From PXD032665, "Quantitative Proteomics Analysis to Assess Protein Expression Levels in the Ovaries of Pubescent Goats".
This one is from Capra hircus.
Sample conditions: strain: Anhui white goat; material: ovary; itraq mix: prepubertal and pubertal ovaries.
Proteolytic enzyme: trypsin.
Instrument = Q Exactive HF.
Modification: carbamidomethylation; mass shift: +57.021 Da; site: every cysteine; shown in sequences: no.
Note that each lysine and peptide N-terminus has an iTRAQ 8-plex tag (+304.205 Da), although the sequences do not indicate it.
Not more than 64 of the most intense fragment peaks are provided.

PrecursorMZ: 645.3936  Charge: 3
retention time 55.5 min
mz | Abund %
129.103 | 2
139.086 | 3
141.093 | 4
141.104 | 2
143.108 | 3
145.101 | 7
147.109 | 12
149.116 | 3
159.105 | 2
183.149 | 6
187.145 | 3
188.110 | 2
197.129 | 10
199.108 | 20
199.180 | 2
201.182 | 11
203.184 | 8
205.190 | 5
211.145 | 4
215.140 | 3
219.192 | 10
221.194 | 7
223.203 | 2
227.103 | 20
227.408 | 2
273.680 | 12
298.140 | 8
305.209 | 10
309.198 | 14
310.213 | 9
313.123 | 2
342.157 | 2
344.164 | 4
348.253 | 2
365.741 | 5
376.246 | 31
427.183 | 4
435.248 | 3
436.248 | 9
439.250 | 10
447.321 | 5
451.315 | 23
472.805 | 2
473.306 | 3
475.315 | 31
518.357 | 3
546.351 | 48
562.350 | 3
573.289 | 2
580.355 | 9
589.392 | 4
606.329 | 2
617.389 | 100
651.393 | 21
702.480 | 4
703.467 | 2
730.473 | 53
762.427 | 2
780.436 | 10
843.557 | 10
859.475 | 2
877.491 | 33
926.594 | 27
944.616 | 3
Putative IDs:
#1 AVAALLTIPEAEK [almost certain, 99%]
Modified residues: only the fixed ones
Elemental formula: C74[13C]14H152N20[15N]2O25
Theoretical neutral mass: 1933.1709 Da
Explained intensity: 73%
Measured neutral mass: 1933.159 Da
Fragment matches:
451.315,y1
580.355,y2
651.393,y3
780.436,y4
877.491,y5
439.250,y5²⁺
376.246,b1
475.315,b2
546.351,b3
617.389,b4
730.473,b5
843.557,b6
562.350,y2-H2O
762.427,y4-H2O
859.475,y5-H2O
926.594,b7-H2O
348.253,a1
447.321,a2
518.357,a3
589.392,a4
702.480,a5
183.149,IP-CO internal
199.108,PE-CO internal
211.145,IP internal
227.103,PE internal
298.140,PEA internal
305.209,tag ion